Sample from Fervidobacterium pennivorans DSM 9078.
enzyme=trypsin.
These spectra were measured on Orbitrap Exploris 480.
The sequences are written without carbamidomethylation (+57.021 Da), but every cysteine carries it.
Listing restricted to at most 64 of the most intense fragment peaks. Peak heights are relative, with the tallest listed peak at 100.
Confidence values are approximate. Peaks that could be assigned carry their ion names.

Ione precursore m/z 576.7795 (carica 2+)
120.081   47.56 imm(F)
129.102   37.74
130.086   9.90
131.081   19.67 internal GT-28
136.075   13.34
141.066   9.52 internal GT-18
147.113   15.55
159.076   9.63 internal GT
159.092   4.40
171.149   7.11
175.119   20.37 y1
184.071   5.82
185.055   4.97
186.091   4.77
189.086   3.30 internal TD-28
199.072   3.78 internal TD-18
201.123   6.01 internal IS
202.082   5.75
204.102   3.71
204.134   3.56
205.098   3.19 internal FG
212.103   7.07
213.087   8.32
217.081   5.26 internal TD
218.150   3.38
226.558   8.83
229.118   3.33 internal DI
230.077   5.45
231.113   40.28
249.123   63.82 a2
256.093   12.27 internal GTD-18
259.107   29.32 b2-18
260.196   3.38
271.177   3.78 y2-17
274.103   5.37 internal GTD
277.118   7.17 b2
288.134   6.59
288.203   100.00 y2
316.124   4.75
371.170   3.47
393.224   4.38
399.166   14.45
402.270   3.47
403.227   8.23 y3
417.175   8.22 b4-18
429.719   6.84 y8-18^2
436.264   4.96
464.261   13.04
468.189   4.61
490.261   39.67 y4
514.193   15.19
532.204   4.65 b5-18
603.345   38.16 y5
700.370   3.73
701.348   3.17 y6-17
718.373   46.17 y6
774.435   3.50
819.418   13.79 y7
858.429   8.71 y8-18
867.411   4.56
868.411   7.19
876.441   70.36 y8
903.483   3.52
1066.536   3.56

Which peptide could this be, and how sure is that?
#1 EFGTDISDIR, secure